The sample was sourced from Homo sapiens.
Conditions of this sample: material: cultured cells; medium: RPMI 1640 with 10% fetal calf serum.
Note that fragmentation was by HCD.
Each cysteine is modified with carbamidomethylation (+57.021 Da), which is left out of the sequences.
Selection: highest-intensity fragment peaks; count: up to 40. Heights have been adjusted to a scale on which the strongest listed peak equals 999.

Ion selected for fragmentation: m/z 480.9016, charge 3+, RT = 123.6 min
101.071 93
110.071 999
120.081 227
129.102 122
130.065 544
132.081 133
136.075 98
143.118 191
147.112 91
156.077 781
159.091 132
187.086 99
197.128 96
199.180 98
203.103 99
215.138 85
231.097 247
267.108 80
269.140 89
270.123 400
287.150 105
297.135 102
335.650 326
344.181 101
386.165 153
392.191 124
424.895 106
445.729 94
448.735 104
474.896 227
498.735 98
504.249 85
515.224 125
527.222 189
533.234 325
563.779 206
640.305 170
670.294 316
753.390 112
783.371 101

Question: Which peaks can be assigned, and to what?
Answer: 156.077 is y1, 386.165 is y3, 533.234 is y4, 670.294 is y5, 335.650 is y5^2+, 783.371 is y6, 392.191 is y6^2+, 448.735 is y7^2+, 563.779 is y9^2+, 267.108 is y2-H2O, 515.224 is y4-H2O, 504.249 is y8-H2O^2+, 297.135 is b2-H2O, 527.222 is b4-H2O, 640.305 is b5-H2O, 753.390 is b6-H2O, 445.729 is b7-H2O^2+, 101.071 is a1, 287.150 is a2, 474.896 is precursor-H2O^3+, 203.103 is internal TE-CO, 231.097 is internal TE, 344.181 is internal TEI, 110.071 is imm(H), 120.081 is imm(F), 159.091 is imm(W)

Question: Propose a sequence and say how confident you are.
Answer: QWTEILHFTEH (confidence 99%)

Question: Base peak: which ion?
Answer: At m/z 110.071: imm(H), corresponding to the immonium ion of histidine.

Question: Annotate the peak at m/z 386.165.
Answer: m/z 386.165 is due to y3, that is, the last 3 residues (TEH), charge 1+.